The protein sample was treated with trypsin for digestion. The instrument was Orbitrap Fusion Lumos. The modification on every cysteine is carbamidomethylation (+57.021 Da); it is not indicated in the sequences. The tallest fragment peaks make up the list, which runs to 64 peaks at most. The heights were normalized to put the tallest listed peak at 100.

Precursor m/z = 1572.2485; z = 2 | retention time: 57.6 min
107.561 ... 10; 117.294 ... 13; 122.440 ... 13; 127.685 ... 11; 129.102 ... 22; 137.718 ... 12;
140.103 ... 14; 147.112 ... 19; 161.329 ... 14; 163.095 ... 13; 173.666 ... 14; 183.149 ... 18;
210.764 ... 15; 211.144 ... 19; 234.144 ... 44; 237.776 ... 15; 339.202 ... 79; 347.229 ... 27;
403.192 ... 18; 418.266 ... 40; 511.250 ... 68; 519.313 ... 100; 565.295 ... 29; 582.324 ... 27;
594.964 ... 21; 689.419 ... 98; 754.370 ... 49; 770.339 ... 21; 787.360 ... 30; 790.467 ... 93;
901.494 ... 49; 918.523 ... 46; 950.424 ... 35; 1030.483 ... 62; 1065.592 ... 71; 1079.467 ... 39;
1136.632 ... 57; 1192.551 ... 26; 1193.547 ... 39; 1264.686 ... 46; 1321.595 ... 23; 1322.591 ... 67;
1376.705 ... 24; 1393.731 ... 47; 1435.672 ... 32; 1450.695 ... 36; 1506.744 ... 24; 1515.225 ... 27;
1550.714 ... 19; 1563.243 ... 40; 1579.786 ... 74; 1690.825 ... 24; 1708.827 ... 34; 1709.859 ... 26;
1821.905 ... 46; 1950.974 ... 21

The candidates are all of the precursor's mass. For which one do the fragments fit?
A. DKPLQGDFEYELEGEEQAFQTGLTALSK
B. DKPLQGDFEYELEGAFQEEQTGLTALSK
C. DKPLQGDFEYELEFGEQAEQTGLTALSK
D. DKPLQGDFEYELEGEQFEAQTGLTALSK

Select A (DKPLQGDFEYELEGEEQAFQTGLTALSK).

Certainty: 99%
Interpreted peaks:
y5+: 519.31
y7+: 689.42
y8+: 790.47
internal-PLQ: 339.20
y15+: 1579.79
y10+: 1065.59
internal-PLQGD: 511.25
b11+: 1322.59
b9+: 1030.48
y11+: 1136.63
b7+: 754.37
y9-NH3+: 901.49
y13+: 1393.73
y12+: 1264.69
y9+: 918.52
y2+: 234.14
parent-H2O++: 1563.24
y4+: 418.27
b10+: 1193.55
y26++: 1450.70
y16+: 1708.83
b12+: 1435.67
b5-NH3+: 565.30
y3+: 347.23
b5+: 582.32
y13-NH3+: 1376.71
y16-H2O+: 1690.83
y1-H2O+: 129.10
y18+: 1950.97
internal-PL: 211.14
y1+: 147.11
internal-PL-CO: 183.15